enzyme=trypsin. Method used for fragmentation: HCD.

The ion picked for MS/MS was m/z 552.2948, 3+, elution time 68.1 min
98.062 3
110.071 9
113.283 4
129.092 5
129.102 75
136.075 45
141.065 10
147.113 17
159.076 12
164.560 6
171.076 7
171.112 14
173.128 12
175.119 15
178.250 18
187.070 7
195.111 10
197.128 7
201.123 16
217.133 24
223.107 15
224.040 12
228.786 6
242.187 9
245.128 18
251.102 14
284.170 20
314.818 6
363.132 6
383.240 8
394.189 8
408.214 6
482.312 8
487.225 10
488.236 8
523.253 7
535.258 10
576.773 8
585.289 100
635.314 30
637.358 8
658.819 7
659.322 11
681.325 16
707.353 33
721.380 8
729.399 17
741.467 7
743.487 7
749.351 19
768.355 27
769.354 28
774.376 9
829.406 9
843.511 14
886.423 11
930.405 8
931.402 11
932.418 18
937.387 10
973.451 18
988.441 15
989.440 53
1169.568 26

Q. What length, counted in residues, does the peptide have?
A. Residue count: 14.

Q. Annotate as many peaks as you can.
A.
ion	m/z
y1 +R	175.119
y5	635.314
y6 +N	749.351
y7 +H	886.423
y8 +S	973.451
y8^2+	487.225
y10 +PV	1169.568
y10^2+	585.289
y11^2+ +F	658.819
y12^2+ +P	707.353
b2 +LK	242.187
y10-NH3^2+	576.773
int. PVSHN	535.258
Imm-H	110.071
y11^2+ iso1	659.322

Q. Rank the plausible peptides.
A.
1) LKPFPVSHNPSFER (99%)

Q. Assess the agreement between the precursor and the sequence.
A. The calculated m/z equals 552.2949; accordingly, the error equals -0.1 ppm.

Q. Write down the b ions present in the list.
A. b2.